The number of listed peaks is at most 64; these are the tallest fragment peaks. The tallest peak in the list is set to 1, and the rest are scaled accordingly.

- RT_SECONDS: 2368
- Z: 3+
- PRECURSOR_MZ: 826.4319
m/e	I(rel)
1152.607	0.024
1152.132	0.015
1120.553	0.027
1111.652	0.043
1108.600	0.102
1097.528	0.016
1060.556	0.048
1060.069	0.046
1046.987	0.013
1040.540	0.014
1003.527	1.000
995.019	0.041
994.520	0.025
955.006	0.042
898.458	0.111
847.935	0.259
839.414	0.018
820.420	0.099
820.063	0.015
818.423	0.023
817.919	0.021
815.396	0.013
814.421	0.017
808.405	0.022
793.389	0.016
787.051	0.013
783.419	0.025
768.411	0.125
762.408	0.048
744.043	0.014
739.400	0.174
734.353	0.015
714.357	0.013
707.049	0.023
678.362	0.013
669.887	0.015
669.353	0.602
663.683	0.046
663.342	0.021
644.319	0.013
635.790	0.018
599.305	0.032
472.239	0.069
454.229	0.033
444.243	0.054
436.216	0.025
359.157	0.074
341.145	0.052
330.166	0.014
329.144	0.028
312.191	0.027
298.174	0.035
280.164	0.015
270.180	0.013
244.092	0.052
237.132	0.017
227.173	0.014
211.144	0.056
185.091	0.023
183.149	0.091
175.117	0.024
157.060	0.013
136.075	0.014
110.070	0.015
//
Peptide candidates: {"SSSPIPLTPSKEGSAVFAGFEGRR": 0.90}
Elemental formula: C109H173N31O35
Neutral mass: 2476.274 Da
Stretches of unproven order: P9-R23
Fragment matches: 175.117 [y1], 847.935 [y16++], 898.458 [y17++], 955.006 [y18++], 1003.527 [y19++], 1060.069 [y20++], 1108.600 [y21++], 739.400 [y21+++], 1152.132 [y22++], 768.411 [y22+++], 359.157 [b4], 472.239 [b5], 783.419 [b8], 839.414 [y16-NH3++], 994.520 [y19-H2O++], 995.019 [y19-NH3++], 157.060 [b2-H2O], 244.092 [b3-H2O], 341.145 [b4-H2O], 454.229 [b5-H2O], 444.243 [a5], 820.420 [precursor-H2O+++], 183.149 [internal PI-CO], 185.091 [internal SP], 211.144 [internal PI], 280.164 [internal SPI-H2O], 298.174 [internal SPI], 312.191 [internal PLT]

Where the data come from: Sample details: run type: standard. Fragmentation by HCD. No biological sample was used; the peptides were synthesised.